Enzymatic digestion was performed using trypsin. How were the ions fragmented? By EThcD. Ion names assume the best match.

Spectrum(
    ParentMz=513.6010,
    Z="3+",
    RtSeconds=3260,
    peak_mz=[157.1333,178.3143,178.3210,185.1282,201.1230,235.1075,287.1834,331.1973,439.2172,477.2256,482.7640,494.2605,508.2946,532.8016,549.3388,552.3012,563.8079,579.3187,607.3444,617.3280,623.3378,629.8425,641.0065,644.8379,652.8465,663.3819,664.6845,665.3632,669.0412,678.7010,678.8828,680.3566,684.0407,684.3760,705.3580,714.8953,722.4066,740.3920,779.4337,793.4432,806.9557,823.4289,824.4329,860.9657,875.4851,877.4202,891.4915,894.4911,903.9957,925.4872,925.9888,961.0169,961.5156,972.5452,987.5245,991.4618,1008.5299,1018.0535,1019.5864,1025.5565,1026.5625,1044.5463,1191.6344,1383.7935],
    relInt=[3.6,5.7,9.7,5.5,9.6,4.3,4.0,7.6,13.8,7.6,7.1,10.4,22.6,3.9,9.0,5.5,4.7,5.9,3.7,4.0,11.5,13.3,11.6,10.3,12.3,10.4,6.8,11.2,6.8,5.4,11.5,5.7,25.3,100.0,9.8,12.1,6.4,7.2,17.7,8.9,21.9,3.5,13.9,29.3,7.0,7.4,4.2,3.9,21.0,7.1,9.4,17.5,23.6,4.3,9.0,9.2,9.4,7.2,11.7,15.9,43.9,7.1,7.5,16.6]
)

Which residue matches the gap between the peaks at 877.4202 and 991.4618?
The observed gap, 114.0416, agrees with the residue mass of asparagine (N), 114.0429.

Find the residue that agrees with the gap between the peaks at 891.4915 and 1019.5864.
Delta = 128.0949; match: lysine (K) (residue mass 128.0950).

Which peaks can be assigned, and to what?
617.3280 [y(11)^2]; 652.8465 [y(12)^2 +A]; 877.4202 [z(8)]; 439.2172 [z(8)^2]; 991.4618 [z(9) +N]; 644.8379 [z(12)^2 +AII]; 680.3566 [z(13)^2 +A]; 235.1075 [b(2) +YA]; 549.3388 [c(5)]; 663.3819 [c(6) +N]; 891.4915 [c(8) +DI]; 1019.5864 [c(9) +K]; 1191.6344 [c(11) +DG]; 705.3580 [c(13)^2 +M(ox)A]; 201.1230 [y(2)-NH3]

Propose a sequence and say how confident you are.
{"YAAIINDIKDGM(ox)AK": "99%"}

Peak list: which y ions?
y11 and y12.

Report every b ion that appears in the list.
b2.